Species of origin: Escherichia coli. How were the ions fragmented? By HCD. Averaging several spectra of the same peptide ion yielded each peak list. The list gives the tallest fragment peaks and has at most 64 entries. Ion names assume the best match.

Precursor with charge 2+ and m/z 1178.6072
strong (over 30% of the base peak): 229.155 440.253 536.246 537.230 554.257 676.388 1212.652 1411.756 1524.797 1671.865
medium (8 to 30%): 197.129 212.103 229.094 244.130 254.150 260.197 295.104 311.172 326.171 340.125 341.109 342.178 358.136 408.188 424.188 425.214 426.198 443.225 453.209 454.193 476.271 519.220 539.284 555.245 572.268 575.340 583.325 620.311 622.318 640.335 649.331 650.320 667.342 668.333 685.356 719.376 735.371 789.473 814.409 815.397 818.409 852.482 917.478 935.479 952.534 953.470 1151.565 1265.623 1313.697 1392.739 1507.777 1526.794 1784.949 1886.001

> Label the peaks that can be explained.
260.197 -> y_2, 476.271 -> y_4, 575.340 -> y_5, 676.388 -> y_6, 789.473 -> y_7, 952.534 -> y_8, 1212.652 -> y_10, 1313.697 -> y_11, 1524.797 -> y_13, 1671.865 -> y_14, 1784.949 -> y_15, 1886.001 -> y_16, 358.136 -> b_4, 572.268 -> b_6, 685.356 -> b_7, 1392.739 -> y_12-H2O, 1507.777 -> y_13-NH3, 340.125 -> b_4-H2O, 341.109 -> b_4-NH3, 453.209 -> b_5-H2O, 454.193 -> b_5-NH3, 554.257 -> b_6-H2O, 555.245 -> b_6-NH3, 667.342 -> b_7-H2O, 814.409 -> b_8-H2O, 815.397 -> b_8-NH3, 212.103 -> internal NP, 229.094 -> internal NGG, 342.178 -> internal NGGL, 424.188 -> internal PYY, 735.371 -> internal PTPYYL

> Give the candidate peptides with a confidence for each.
ENGGLTLFNPTPYYLTVTDLK (0.99)

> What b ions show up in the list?
b4, b6 and b7.